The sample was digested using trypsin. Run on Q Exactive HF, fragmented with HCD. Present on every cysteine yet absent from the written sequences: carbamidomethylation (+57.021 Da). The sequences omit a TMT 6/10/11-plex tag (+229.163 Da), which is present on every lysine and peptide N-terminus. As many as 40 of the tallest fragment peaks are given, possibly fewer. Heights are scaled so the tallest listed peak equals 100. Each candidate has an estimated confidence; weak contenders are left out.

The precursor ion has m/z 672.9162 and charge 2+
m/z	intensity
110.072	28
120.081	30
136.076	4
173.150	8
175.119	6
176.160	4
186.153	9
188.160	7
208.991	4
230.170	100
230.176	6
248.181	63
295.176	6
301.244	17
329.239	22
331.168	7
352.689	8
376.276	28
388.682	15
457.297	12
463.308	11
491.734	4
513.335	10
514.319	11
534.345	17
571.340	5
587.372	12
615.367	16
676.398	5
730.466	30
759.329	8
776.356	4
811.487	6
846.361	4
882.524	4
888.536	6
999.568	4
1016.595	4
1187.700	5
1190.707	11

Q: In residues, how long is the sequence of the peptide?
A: Its length is 9 residues.

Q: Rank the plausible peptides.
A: VQGTPVASK, high, 99%

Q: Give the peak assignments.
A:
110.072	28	unknown
120.081	30	unknown
136.076	4	unknown
173.150	8	unknown
175.119	6	unknown
176.160	4	unknown
186.153	9	unknown
188.160	7	unknown
208.991	4	unknown
230.170	100	intact tag
230.176	6	unknown
248.181	63	unknown
295.176	6	unknown
301.244	17	a1
329.239	22	b1
331.168	7	unknown
352.689	8	unknown
376.276	28	y1
388.682	15	unknown
457.297	12	b2
463.308	11	y2
491.734	4	unknown
513.335	10	unknown
514.319	11	b3
534.345	17	y3
571.340	5	unknown
587.372	12	a4
615.367	16	b4
676.398	5	unknown
730.466	30	y5
759.329	8	unknown
776.356	4	unknown
811.487	6	b6
846.361	4	unknown
882.524	4	b7
888.536	6	y7
999.568	4	y8-NH3
1016.595	4	y8
1187.700	5	unknown
1190.707	11	unknown

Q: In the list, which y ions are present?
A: y1, y2, y3, y5, y7 and y8.